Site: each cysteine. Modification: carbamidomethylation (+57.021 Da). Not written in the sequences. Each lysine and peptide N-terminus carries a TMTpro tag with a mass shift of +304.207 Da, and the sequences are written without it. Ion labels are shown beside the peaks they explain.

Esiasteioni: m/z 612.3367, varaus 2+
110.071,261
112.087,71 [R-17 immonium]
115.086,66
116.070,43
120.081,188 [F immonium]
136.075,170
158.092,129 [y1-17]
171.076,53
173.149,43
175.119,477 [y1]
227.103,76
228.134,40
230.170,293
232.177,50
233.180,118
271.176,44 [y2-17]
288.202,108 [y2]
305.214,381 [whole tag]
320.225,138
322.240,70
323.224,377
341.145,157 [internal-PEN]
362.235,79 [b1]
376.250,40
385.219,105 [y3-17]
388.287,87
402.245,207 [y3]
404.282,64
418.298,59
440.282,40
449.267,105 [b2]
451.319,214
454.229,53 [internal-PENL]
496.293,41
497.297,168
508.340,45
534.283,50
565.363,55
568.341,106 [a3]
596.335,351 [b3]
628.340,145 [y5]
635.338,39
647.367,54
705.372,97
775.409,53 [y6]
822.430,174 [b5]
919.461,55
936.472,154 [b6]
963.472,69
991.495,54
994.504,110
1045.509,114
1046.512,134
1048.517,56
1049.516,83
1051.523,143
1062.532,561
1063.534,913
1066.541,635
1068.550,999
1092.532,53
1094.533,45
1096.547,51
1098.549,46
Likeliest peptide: GSFPENLR
Match confidence: 99%
Modified residues: only the fixed ones | Formula: C48[13C]7H87N13[15N]2O16 | Monoisotopic mass: 1222.6631 Da | Matched intensity: 31% | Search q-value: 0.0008 | Protein's organism: Homo sapiens | Precursor neutral mass: 1222.659 Da | Order taken from the database: P4-E5

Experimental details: The sample was prepared from Homo sapiens. Digestion protease: trypsin. Tandem mass spectra were obtained on Orbitrap Exploris 480 by means of HCD fragmentation.